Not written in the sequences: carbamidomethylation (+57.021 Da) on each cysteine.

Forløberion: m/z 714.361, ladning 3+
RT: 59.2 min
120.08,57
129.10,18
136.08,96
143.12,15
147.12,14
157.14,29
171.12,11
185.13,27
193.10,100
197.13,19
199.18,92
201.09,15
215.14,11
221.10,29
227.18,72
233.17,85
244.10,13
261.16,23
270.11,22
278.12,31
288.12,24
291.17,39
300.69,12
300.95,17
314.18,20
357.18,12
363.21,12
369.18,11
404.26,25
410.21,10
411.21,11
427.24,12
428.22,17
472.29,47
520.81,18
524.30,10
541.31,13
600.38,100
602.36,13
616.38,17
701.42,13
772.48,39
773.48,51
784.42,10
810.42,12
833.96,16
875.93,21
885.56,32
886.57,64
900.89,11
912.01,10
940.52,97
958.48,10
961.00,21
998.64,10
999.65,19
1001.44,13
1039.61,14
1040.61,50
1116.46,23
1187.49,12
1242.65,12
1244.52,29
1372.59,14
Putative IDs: {"GYGIMN(+0.98)HTFDQYLPVLSGK": 0.75, "GYGIMNHTFDQ(+0.98)YLPVLSGK": 0.10}
Localization is not certain.
Measured neutral mass: 2140.061 Da
Matched peaks (first sequence): {"y1": 147.12, "y3": 291.17, "y4": 404.26, "y6": 600.38, "y6^2+": 300.69, "y14^2+": 810.42, "y15^2+": 875.93, "y17^2+": 961.00, "b2": 221.10, "b3": 278.12, "y1-H2O": 129.10, "a2": 193.10, "immonium F": 120.08, "immonium Y": 136.08}

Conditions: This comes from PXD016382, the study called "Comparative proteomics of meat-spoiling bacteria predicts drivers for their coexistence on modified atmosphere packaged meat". Sample details: material: bacterial cells; medium: meat simulation medium; time: exponential growth phase. The protease here was trypsin. Acquired on Q Exactive HF-X with HCD.